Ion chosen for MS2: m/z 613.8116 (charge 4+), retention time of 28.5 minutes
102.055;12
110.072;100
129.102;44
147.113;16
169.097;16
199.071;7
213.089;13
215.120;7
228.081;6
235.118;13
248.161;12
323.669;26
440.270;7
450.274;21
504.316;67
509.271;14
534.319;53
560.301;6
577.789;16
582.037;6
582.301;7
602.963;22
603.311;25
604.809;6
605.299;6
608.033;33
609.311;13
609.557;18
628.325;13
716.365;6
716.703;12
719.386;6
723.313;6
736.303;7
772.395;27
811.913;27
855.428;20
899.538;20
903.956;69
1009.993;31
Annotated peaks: 102.055 = imm E; 110.072 = imm H; 129.102 = y1-H2O; 147.113 = y1; 169.097 = int. PA; 213.089 = int. PD; 235.118 = b2; 323.669 = b6²⁺; 504.316 = y8²⁺; 509.271 = int. PAKPD; 609.311 = prec-H2O⁴⁺; 609.557 = prec-NH3⁴⁺; 628.325 = b6-H2O; 716.365 = y19³⁺; 716.703 = y19³⁺ iso1; 723.313 = b14²⁺; 772.395 = y21³⁺; 811.913 = y14²⁺; 855.428 = y15²⁺; 903.956 = y16²⁺; 1009.993 = y18²⁺
Match: HPAKPDPSGECNPDLRLRGHQK
Est. probability: 90%
Modifications: none; Error: -0.7 ppm; Share of listed intensity explained: 67%; Cleavages seen: 9 of 21; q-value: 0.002; Organism: Mus musculus

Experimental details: Sample organism: Mus musculus. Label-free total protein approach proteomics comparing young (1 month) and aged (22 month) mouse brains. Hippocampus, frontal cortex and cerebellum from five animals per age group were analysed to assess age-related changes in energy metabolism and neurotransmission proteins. Sample conditions: strain: C57BL/10J; extract: SDS lysate, MED FASP LysC and trypsin digest. The proteins underwent trypsin digestion. Instrument and fragmentation method: Q Exactive HF, HCD.